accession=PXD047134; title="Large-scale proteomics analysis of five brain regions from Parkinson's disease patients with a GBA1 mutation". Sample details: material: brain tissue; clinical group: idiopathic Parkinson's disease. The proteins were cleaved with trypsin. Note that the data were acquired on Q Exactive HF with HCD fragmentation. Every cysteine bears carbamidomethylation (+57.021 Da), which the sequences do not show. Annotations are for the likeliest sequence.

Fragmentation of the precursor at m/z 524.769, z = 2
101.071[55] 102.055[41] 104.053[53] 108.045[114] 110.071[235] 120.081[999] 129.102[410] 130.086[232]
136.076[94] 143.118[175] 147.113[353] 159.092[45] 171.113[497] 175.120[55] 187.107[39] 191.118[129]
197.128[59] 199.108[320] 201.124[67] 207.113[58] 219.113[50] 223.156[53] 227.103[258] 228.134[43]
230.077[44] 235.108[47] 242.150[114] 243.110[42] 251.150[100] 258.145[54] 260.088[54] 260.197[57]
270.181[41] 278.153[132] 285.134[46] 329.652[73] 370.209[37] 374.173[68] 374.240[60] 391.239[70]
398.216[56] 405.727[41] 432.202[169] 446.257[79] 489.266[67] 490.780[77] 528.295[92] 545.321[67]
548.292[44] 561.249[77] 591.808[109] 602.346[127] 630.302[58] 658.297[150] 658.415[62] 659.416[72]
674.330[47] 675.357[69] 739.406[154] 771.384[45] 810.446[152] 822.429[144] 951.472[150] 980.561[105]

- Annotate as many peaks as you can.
  147.113: y(1), 278.153: y(2), 391.239: y(3), 528.295: y(4), 675.357: y(5), 822.429: y(6), 951.472: y(7), 227.103: b(2), 374.173: b(3), 658.297: b(5), 329.652: b(5)^2, 771.384: b(6), 129.102: y(1)-H2O, 130.086: y(1)-NH3, 199.108: a(2), 630.302: a(5), 223.156: internal HI-CO, 251.150: internal HI, 285.134: internal FH, 398.216: internal FHI, 432.202: internal FFH, 561.249: internal EFFH, 102.055: E immonium, 104.053: M immonium, 110.071: H immonium, 120.081: F immonium

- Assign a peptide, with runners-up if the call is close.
  PEFFHIMK
Match probability: 99%

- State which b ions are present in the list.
  b2, b3, b5 and b6.

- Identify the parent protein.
  L-aminoadipate-semialdehyde dehydrogenase-phosphopantetheinyl transferase (AASDHPPT, Q9NRN7), residues 142 to 149.

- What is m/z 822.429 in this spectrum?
  m/z: 822.429 | Ion: y(6) | Description: the last 6 residues (FFHIMK), charge 1+

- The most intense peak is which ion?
  For m/z 120.081, the assignment is F immonium: the immonium ion of phenylalanine.